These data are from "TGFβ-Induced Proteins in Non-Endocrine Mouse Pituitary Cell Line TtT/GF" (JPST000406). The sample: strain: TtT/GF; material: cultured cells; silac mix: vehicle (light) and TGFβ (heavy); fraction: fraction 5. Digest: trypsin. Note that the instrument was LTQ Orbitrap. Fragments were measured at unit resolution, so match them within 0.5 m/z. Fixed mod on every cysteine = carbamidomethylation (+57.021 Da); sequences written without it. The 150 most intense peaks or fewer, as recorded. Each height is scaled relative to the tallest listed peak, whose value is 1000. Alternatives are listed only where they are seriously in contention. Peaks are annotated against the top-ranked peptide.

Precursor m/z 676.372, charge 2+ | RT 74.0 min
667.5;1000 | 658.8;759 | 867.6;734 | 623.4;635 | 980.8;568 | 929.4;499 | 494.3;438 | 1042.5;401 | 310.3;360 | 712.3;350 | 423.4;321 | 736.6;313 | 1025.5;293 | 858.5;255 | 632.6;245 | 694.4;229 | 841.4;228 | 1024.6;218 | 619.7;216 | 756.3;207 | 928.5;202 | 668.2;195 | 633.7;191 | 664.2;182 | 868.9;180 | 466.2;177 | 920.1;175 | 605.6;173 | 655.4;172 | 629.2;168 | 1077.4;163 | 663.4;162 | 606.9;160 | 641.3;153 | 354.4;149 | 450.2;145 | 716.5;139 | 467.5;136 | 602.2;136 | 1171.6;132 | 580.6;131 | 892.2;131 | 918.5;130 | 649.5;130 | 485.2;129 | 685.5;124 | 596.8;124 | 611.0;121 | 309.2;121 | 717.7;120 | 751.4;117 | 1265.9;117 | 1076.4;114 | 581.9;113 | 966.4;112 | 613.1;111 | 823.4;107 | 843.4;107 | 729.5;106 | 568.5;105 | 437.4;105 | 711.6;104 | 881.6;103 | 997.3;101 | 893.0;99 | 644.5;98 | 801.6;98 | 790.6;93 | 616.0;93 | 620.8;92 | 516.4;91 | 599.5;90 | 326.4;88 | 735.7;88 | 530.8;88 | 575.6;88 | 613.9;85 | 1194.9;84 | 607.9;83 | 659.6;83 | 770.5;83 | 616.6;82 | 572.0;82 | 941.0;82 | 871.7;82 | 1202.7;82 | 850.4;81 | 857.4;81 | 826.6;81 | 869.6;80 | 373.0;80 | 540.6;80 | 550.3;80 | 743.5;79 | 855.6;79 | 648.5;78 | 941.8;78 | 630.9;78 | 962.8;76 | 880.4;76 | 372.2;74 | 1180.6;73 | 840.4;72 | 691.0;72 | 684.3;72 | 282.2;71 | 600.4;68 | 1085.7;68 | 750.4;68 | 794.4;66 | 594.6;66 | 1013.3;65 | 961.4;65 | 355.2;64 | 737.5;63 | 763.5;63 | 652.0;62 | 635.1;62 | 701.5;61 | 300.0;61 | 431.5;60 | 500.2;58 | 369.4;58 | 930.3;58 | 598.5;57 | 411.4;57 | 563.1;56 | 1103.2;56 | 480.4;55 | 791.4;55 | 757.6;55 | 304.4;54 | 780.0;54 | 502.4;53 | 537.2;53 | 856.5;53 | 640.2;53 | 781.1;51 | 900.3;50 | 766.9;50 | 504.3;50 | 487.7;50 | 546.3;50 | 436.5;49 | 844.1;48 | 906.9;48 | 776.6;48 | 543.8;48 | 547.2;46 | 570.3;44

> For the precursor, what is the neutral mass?
The m/z less the proton mass (1.00728), all multiplied by 2, is 1350.729 Da.

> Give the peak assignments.
310.3: y2 +ER[Label:13C(6)], 423.4: y3 +L, 494.3: y4 +A, 623.4: y5 +E, 736.6: y6 +L, 867.6: y7 +M, 980.8: y8 +I, 1180.6: y10 +SI, 372.2: b4, 485.2: b5 +I, 729.5: b7 +ML, 858.5: b8 +E, 929.4: b9 +A, 1042.5: b10 +L, 1171.6: b11 +E, 354.4: b4-H2O, 467.5: b5-H2O, 598.5: b6-H2O, 840.4: b8-H2O, 841.4: b8-NH3, 1024.6: b10-H2O, 667.5: precursor-H2O++, 737.5: y6 13C, 930.3: b9 13C

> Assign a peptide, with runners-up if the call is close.
GNSIIMLEALER[Label:13C(6)]
Match probability: 99%
Alternative assignments: n/a